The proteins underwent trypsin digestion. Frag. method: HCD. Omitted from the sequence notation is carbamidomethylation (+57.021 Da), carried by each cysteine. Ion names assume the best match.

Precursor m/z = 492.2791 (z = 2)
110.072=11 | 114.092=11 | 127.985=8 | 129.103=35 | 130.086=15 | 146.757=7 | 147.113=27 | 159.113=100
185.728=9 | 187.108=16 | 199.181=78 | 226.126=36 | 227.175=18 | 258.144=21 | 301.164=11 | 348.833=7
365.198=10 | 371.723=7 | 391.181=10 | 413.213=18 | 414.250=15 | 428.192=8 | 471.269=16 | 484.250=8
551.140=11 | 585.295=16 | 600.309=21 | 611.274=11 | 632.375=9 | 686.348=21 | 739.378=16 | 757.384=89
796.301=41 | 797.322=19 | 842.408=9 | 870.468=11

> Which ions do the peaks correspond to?
757.384 -> y7 | 199.181 -> a2 | 129.103 -> y1-H2O | 147.113 -> y1 | 258.144 -> y2-H2O | 686.348 -> y6 | 227.175 -> b2 | 413.213 -> y3 | 585.295 -> y5 | 739.378 -> y7-H2O | 130.086 -> y1-NH3 | 870.468 -> y8 | 110.072 -> immonium H | 484.250 -> y4

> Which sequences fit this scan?
LIATTAHEK, probability 0.99
Apparently also in the isolation window: RGSIGENQIKDEK (3+), giving 301.164 -> b3 | 391.181 -> y3 | 471.269 -> b5 | 600.309 -> b6 | 842.408 -> b8